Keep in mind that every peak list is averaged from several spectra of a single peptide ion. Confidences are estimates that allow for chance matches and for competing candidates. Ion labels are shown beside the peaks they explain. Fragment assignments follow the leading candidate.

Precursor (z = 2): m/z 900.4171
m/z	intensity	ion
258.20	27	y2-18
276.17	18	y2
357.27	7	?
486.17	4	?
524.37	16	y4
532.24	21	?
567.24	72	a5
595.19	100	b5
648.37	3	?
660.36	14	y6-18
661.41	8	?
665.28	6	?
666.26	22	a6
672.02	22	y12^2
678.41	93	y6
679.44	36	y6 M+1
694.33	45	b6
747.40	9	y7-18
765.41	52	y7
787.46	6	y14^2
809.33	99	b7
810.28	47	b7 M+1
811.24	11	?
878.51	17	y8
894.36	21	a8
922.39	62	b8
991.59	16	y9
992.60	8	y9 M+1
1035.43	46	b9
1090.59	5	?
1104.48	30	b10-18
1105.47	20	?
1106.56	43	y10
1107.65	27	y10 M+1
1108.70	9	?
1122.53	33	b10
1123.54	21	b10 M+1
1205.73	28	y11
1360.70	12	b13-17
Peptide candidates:
1. Q(pyro)DC(cam)AHVDIISPGTFEK [very high, 99%]
Modifications: cyclisation to pyroglutamate on Q1 and carbamidomethylation on C3
Theoretical neutral mass: 1798.8196 Da
Matched intensity: 92%
Bonds covered: 10 of 15
From protein: Enterobactin synthase component F (entF, P11454)
Taxon: Escherichia coli

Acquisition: Sample origin: Escherichia coli. Frag. method: HCD. Fragments were measured at unit resolution, so match them within 0.5 m/z.